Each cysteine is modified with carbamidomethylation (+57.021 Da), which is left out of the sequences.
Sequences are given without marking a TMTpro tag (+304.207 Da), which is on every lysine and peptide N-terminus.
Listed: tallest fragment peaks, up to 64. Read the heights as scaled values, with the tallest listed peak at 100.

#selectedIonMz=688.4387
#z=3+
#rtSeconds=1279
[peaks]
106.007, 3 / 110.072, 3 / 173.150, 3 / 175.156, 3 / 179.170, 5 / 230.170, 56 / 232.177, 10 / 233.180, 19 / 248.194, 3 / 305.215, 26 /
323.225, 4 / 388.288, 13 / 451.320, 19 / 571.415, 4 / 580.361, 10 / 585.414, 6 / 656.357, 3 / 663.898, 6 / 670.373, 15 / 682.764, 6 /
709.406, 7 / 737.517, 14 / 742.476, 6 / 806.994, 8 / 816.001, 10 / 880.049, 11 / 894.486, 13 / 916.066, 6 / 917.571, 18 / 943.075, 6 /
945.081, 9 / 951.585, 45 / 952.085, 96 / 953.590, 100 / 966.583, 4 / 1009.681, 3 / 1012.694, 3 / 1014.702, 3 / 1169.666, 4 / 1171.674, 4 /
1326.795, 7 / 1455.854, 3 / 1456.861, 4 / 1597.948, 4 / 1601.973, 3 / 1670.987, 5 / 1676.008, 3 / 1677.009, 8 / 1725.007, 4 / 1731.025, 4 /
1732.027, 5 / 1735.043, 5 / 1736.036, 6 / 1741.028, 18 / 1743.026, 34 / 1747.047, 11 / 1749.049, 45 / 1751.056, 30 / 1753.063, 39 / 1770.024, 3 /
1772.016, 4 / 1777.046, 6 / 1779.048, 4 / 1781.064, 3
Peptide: KKGQEEK, good
Modifications: only the fixed ones
Chemical formula: C67[13C]28H163N15[15N]8O25
Explained intensity: 15%
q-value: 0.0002
Order taken from the database: G3-Q4
Ions assigned: 305.215 tag ion, 451.320 y1+, 580.361 y2+, 585.414 b2++, 663.898 y6++, 682.764 prec-NH3+++, 709.406 y3+, 737.517 b1+, 742.476 b5++, 806.994 b6++, 894.486 y5+, 1326.795 y6+

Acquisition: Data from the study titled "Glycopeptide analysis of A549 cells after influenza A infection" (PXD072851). The sample: organism: Homo sapiens; influenza A virus; strain: A549; material: cells; fraction: F14. The enzyme used for digestion was trypsin. Precursor fragmentation: HCD.